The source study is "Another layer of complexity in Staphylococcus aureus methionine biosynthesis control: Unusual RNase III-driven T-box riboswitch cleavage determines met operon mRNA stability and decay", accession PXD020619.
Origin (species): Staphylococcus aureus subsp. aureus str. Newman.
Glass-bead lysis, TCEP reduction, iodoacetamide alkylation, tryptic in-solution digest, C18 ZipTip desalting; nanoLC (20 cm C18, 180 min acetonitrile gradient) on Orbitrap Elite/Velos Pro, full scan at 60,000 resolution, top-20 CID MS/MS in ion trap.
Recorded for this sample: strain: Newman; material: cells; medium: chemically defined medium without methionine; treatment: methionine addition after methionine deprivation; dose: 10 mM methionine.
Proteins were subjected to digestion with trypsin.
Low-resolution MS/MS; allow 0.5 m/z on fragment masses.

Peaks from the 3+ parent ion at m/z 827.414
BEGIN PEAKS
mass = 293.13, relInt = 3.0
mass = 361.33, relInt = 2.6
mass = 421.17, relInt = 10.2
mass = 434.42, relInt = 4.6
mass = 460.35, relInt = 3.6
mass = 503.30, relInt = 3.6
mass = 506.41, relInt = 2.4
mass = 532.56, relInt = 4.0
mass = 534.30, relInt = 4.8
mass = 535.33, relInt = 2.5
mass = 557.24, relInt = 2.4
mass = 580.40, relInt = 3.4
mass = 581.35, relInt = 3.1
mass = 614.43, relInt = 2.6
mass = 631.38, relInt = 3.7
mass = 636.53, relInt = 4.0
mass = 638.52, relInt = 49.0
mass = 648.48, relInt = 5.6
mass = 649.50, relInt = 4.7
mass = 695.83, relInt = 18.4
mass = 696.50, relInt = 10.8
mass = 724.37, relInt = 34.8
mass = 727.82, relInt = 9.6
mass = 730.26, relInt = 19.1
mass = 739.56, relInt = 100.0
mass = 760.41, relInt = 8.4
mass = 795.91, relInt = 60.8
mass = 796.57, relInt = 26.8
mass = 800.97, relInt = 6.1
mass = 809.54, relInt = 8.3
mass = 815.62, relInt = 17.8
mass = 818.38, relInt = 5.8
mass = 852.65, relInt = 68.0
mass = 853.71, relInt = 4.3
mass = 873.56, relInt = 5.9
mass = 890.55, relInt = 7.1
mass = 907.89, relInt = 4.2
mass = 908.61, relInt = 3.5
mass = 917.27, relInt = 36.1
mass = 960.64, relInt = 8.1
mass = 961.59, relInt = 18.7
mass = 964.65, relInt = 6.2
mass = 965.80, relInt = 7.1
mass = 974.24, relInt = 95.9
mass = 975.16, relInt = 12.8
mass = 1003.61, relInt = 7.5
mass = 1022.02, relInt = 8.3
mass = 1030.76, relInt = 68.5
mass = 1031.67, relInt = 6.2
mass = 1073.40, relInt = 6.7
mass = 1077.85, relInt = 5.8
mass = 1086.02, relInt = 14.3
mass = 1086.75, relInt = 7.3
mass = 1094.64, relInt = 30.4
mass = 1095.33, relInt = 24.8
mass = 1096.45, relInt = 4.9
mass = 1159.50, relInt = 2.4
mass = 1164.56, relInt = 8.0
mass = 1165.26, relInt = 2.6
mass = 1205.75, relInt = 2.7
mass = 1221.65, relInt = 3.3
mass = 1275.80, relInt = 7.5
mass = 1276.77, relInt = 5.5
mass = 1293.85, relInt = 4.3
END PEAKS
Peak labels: 434.42 y3+; 636.53 y5+; 964.65 y8+; 1275.80 y11+; 638.52 y11++; 695.83 y12++; 739.56 y13++; 795.91 y14++; 852.65 y15++; 917.27 y16++; 974.24 y17++; 1030.76 y18++; 1094.64 y19++; 293.13 b2+; 421.17 b3+; 534.30 b4+; 648.48 b5+; 890.55 b7+; 1003.61 b8+; 1205.75 b10+; 760.41 b6-NH3+; 730.26 y19+++ or y13-H2O++; 1022.02 y18-NH3++ or y18-H2O++; 1086.02 y19-NH3++ or y19-H2O++; 1276.77 y11+ M+1
Candidates, best first:
- YEQLNELLSDPDVVNDSDK(+8)LR(+10)	0.99
Chemical formula: C93[13C]12H168N22[15N]6O40; Matched intensity: 68%; Bond coverage: 12 of 20; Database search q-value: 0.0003; From protein: Peptide chain release factor 1 (prfA, A6QIW2); Observed mass: 2479.220 Da